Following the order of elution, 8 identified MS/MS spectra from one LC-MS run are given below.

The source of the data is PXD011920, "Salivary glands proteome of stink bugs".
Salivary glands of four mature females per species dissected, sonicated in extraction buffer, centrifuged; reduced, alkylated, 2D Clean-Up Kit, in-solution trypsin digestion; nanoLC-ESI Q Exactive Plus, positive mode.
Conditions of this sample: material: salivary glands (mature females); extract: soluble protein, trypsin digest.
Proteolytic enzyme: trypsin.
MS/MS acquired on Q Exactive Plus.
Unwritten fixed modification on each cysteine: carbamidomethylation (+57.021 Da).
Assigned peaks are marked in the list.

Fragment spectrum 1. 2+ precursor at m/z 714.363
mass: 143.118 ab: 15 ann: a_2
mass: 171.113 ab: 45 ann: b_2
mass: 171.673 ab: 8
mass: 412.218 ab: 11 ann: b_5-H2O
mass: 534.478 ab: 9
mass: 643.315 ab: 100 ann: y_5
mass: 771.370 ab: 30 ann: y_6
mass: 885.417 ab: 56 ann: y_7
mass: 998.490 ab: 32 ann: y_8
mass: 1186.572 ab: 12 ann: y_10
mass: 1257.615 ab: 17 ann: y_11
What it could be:
#1 AVASTLNQPEQNR	99%
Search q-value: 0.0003 | Measured neutral mass: 1426.711 Da

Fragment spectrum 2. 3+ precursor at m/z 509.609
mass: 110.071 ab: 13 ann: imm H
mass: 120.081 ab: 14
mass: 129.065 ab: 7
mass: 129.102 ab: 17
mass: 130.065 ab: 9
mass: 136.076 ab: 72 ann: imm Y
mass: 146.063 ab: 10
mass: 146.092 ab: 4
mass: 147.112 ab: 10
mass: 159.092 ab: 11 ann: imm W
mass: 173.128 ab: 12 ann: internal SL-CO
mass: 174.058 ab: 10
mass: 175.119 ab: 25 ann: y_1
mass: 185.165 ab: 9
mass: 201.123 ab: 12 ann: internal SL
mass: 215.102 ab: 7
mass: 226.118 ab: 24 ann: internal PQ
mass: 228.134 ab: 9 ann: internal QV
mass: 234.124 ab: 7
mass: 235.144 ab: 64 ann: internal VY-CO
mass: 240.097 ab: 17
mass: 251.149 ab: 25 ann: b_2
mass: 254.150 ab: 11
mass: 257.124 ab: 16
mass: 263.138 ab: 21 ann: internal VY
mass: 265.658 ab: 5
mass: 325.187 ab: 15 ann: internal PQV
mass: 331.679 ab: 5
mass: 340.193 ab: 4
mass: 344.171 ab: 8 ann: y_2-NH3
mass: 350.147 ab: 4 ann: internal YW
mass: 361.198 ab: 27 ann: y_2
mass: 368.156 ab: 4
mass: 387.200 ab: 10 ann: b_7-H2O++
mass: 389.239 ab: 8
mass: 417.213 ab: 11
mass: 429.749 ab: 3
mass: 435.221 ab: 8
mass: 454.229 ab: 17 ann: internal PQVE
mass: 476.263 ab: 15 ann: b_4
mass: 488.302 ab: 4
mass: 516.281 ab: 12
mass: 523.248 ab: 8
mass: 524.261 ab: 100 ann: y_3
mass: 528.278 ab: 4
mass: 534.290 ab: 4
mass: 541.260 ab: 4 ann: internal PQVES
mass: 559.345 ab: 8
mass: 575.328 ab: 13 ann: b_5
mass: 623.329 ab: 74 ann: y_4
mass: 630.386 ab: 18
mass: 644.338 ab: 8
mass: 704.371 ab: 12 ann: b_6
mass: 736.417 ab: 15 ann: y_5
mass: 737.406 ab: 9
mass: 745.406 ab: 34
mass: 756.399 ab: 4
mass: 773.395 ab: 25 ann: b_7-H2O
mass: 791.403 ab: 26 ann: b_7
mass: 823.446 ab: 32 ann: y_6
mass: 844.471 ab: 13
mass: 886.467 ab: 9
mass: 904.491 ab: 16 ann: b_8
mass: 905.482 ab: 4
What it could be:
#1 LHPQVESLVYWR	99%
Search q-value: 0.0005 | Measured neutral mass: 1525.805 Da

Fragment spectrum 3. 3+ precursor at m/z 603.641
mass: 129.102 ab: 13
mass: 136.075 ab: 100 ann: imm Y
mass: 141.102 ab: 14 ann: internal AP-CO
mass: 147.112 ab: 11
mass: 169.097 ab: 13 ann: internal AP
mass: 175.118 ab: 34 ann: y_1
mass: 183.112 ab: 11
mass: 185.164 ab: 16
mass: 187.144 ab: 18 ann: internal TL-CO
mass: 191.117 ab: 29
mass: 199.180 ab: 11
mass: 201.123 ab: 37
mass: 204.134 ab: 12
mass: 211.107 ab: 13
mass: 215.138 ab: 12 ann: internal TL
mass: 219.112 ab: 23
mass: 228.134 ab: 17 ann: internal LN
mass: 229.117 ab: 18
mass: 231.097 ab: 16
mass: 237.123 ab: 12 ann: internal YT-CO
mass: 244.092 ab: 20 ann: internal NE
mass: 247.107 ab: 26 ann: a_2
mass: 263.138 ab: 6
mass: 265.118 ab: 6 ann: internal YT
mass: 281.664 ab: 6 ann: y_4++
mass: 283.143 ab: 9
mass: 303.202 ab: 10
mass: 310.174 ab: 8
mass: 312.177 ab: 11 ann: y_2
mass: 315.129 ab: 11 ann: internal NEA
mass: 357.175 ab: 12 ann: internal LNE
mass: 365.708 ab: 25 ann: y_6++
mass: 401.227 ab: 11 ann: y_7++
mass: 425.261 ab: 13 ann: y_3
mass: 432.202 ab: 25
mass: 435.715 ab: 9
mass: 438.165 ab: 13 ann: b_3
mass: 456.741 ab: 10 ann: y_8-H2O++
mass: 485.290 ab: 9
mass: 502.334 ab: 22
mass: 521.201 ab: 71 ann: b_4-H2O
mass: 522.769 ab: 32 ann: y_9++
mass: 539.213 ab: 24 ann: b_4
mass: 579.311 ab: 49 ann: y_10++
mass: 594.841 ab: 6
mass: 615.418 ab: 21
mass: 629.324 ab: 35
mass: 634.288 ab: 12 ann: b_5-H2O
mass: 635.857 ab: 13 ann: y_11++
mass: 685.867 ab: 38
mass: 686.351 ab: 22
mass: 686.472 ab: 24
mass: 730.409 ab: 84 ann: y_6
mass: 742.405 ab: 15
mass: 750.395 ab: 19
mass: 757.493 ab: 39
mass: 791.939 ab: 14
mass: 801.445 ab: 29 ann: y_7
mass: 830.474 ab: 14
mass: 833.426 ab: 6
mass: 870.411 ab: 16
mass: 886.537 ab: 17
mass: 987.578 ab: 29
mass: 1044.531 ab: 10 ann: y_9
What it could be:
#1 [Gln->pyro-Glu]-QYYTLLNEAPAHLHR	99%
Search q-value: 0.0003 | Measured neutral mass: 1807.901 Da
Looks chimeric with: FATEAAITILR (2+, m/z 603.35): 219.112 b_2, 502.334 y_4, 615.418 y_5, 757.493 y_7, 886.537 y_8, 987.578 y_9

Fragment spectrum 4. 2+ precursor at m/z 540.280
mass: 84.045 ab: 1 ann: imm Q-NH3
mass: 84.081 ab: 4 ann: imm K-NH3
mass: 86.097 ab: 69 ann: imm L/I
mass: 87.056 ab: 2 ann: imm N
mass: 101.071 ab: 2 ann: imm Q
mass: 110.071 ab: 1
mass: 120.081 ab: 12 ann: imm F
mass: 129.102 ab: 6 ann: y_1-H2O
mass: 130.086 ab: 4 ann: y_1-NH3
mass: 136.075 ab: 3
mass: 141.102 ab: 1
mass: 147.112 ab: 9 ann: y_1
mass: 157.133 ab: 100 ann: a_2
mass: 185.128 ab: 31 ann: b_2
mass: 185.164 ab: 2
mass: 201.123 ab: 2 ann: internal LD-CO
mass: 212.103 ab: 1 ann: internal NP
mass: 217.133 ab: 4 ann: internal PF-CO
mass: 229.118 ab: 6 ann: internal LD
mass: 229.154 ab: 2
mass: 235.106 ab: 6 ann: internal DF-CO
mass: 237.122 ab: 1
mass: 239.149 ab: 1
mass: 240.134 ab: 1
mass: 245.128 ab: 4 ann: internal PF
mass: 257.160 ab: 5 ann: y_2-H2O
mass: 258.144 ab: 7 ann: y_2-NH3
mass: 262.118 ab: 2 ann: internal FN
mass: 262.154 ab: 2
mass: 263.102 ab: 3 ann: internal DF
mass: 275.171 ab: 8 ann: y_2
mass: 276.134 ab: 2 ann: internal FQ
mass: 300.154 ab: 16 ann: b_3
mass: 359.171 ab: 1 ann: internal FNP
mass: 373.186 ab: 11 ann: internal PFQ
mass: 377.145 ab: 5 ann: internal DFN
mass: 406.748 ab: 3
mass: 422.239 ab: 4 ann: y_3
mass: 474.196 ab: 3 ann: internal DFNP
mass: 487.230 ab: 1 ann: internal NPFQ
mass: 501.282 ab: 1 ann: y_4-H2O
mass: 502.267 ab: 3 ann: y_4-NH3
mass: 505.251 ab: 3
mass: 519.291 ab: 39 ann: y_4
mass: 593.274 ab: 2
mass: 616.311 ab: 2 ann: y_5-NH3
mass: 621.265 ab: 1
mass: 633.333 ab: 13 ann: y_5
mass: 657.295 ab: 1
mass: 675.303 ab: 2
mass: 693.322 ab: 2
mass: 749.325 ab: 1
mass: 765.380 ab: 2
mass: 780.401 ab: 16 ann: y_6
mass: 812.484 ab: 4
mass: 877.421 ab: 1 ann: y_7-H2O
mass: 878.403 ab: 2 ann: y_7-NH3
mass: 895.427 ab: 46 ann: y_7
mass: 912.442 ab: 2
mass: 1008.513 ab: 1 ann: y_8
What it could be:
#1 ALDFNPFQK	99%
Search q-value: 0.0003 | Measured neutral mass: 1078.545 Da

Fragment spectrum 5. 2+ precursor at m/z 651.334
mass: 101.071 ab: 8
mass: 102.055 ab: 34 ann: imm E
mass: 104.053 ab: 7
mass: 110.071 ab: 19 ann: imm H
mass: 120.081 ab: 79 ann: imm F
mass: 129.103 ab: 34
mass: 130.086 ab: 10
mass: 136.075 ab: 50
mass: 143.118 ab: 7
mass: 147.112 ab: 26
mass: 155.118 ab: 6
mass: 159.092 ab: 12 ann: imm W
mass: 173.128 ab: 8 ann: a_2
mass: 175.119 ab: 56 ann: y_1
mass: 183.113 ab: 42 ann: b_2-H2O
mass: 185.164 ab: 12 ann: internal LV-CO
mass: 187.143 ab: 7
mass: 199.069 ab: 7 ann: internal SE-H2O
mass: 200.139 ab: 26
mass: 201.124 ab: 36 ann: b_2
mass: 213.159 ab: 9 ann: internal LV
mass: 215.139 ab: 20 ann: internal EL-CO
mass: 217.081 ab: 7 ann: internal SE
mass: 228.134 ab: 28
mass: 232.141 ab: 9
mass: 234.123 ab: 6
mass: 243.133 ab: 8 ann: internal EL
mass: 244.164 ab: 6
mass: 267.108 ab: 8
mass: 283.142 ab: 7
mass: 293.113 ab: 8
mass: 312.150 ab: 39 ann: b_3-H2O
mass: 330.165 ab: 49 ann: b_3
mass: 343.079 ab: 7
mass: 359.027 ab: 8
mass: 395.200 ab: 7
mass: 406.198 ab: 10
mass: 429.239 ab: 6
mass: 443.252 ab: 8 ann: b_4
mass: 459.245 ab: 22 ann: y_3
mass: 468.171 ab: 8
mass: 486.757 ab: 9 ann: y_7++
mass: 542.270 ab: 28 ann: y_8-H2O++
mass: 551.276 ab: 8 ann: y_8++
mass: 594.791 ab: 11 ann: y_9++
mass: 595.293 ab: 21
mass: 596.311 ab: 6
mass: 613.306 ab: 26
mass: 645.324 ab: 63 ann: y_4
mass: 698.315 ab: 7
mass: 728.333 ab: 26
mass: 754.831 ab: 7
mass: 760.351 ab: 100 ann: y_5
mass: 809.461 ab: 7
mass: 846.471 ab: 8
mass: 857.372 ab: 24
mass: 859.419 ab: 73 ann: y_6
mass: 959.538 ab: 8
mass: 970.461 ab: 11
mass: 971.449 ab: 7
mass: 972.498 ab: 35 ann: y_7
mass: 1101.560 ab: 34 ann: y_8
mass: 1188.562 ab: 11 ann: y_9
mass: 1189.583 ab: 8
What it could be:
#1 LSELVDWFHR	99%
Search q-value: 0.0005 | Measured neutral mass: 1300.653 Da

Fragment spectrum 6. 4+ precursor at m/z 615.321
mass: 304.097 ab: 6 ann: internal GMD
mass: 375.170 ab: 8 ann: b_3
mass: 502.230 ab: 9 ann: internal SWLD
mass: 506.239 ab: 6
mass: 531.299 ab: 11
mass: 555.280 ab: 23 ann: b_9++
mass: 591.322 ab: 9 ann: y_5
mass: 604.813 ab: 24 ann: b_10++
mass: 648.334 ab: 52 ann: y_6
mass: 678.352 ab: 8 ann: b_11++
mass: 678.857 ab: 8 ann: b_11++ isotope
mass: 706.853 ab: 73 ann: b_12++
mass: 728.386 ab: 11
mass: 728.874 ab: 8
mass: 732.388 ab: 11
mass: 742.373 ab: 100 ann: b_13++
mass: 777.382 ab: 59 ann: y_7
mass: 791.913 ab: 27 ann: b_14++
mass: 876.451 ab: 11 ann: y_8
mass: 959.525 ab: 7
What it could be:
#1 TSWLDNRHVVFGAVVEGMDVVK	90%
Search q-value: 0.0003 | Measured neutral mass: 2457.255 Da

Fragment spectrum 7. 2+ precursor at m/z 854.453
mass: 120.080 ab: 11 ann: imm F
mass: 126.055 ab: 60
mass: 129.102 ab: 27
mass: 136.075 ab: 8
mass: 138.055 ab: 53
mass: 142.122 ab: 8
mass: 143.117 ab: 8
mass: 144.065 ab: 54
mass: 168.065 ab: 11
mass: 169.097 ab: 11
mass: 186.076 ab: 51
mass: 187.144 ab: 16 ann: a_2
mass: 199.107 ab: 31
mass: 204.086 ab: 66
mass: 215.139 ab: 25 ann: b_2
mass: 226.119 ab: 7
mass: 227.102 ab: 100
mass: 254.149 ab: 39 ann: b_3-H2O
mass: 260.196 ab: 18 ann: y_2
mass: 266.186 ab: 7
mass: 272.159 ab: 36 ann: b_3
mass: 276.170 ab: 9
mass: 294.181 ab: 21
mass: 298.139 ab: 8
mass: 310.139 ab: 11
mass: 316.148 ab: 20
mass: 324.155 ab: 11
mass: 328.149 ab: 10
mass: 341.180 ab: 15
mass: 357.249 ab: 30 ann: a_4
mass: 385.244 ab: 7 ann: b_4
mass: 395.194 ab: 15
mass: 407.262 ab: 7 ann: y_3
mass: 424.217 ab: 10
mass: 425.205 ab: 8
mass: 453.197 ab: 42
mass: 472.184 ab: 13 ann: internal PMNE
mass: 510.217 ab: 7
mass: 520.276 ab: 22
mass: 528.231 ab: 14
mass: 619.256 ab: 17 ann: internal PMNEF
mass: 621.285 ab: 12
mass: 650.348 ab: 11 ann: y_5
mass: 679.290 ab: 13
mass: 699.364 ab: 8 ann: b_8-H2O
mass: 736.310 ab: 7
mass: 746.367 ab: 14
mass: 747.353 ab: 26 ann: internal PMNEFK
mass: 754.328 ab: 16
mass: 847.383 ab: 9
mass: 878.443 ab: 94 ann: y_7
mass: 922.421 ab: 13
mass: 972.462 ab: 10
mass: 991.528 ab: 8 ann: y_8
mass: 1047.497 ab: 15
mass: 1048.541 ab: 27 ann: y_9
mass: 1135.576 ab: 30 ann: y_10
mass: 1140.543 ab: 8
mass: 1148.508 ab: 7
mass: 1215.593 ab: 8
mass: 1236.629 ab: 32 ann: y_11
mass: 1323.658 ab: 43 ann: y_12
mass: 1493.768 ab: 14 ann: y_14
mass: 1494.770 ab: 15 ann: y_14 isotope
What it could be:
#1 ITGLSTSGLPMNEFKL	99%
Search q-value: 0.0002 | Measured neutral mass: 1706.891 Da

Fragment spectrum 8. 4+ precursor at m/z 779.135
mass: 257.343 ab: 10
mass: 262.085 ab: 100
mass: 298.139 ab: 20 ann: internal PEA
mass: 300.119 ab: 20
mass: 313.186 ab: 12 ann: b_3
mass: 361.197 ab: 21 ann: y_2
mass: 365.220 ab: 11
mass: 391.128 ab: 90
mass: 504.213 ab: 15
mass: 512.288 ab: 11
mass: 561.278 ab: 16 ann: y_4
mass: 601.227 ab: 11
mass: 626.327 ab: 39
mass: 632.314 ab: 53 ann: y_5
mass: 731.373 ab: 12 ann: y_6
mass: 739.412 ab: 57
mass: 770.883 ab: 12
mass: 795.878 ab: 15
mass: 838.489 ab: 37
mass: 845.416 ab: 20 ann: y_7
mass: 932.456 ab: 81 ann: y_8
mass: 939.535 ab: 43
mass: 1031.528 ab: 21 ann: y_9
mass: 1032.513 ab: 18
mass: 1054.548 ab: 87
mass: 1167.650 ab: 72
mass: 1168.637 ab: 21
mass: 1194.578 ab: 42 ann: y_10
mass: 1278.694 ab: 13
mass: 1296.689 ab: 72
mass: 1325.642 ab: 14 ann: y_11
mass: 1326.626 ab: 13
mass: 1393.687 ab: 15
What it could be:
#1 VVNAPIFHVNADDPEAVMYVSNVAAEWR	90%
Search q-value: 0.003 | Measured neutral mass: 3112.511 Da